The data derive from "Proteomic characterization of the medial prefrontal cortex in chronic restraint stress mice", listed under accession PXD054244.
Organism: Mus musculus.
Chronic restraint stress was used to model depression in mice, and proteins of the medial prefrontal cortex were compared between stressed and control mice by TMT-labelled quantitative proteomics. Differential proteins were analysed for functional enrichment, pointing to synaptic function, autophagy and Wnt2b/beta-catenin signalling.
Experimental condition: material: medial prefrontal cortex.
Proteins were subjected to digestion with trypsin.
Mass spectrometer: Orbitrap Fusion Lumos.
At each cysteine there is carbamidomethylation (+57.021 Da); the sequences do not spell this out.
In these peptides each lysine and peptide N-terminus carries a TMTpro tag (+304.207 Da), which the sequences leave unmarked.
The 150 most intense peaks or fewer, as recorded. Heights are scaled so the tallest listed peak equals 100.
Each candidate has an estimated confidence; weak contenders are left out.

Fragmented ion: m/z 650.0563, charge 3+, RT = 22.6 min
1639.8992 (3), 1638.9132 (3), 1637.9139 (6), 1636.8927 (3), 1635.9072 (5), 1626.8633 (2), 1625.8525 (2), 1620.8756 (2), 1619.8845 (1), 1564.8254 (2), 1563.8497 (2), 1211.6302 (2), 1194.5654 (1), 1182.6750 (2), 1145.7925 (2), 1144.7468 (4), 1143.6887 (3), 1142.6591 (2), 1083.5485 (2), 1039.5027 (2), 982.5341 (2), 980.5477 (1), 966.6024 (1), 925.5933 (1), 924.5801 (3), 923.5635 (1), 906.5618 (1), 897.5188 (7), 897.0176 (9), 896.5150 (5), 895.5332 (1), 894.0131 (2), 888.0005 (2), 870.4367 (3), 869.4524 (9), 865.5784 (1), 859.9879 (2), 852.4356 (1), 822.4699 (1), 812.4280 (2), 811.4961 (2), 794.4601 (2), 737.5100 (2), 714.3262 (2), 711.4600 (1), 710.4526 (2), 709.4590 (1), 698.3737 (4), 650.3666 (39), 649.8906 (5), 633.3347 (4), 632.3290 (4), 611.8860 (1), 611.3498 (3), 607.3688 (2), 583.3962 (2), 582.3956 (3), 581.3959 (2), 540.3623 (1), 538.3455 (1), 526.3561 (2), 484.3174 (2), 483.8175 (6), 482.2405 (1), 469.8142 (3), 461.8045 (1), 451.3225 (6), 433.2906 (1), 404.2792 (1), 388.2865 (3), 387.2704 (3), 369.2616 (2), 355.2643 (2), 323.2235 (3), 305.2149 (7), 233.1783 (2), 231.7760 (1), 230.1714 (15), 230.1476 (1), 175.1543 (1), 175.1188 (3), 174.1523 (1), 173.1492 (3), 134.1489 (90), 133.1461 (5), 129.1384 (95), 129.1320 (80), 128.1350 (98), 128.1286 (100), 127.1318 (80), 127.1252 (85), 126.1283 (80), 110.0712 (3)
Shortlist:
  KQTIGNSCK - 99%
Mods: only the fixed ones | Monoisotopic mass: 1947.1393 Da | Protein: Eukaryotic translation initiation factor 5 (Eif5, P59325) | Order not fixed by the main ion series: none
Annotation:
ion	m/z
y1	451.3225
y2	611.3498
y3	698.3737
y4	812.4280
y5	869.4524
y6	982.5341
y8	1211.6302
b1	737.5100
b1++	369.2616
b2	865.5784
b2++	433.2906
b3++	483.8175
b4++	540.3623
y5-NH3	852.4356
intact tag	305.2149
reporter ion	126.1283
reporter ion	127.1252
reporter ion	127.1318
reporter ion	128.1286
reporter ion	128.1350
reporter ion	129.1320
reporter ion	129.1384
reporter ion	133.1461
reporter ion	134.1489
b3++ M+1	484.3174